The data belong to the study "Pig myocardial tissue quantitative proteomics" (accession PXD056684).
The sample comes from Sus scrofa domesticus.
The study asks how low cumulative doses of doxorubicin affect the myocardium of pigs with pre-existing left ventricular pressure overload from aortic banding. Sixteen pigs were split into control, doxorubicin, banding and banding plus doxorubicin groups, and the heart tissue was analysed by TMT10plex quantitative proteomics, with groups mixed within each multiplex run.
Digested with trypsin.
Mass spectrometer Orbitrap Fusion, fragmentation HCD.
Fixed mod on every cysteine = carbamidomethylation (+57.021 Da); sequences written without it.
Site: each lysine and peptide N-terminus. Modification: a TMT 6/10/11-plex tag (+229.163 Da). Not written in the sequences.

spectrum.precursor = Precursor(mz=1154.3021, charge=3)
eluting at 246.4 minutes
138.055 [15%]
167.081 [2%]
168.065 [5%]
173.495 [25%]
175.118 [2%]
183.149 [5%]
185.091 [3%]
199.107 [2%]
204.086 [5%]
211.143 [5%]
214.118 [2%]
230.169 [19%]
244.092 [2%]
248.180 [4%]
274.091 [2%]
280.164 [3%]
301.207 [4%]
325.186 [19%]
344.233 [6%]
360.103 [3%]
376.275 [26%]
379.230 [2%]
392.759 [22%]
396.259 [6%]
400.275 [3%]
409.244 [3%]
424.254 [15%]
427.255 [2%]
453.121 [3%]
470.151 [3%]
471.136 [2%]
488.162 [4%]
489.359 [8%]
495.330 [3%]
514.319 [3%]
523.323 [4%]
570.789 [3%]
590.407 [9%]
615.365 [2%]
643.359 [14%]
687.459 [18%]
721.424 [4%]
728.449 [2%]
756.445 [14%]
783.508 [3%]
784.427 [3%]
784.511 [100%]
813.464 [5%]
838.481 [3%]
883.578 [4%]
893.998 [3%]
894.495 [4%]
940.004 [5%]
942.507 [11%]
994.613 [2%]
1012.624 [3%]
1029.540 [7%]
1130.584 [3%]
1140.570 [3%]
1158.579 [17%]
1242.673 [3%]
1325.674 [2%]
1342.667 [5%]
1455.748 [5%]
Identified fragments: [(784.511, "y5"), (376.275, "y1"), (392.759, "y5(2+)"), (230.169, "cleaved tag"), (325.186, "PLN internal"), (687.459, "y4"), (1158.579, "b9"), (424.254, "PLNV internal"), (756.445, "b5"), (643.359, "b4"), (942.507, "b7"), (590.407, "y3"), (489.359, "y2"), (1029.540, "b8"), (344.233, "y4(2+)"), (1455.748, "b12"), (211.143, "LP internal"), (1342.667, "b11"), (183.149, "LP-28 internal"), (813.464, "b6"), (883.578, "y6"), (523.323, "PLNVV internal"), (488.162, "QDDE internal"), (301.207, "b1"), (1012.624, "y7"), (185.091, "PS internal"), (1130.584, "a9"), (514.319, "b3"), (1140.570, "b9-18"), (1242.673, "y9"), (360.103, "DDE internal"), (409.244, "PPTI internal"), (400.275, "b2"), (994.613, "y7-18"), (214.118, "VN internal"), (244.092, "NE internal"), (199.107, "PT internal"), (728.449, "a5"), (167.081, "PS-18 internal"), (615.365, "a4")]
Rank 1: AVNEIGESEPSLPLNVVIQDDEVPPTIK, confident
Modified residues: only the fixed ones; Formula: C148[13C]8H256N34[15N]2O51; Calculated mass: 3459.8754 Da; Cleavages seen: 19 of 27; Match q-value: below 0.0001; Neutral mass: 3459.884 Da; Residues the ladder does not order: P10-S11, P13-Q19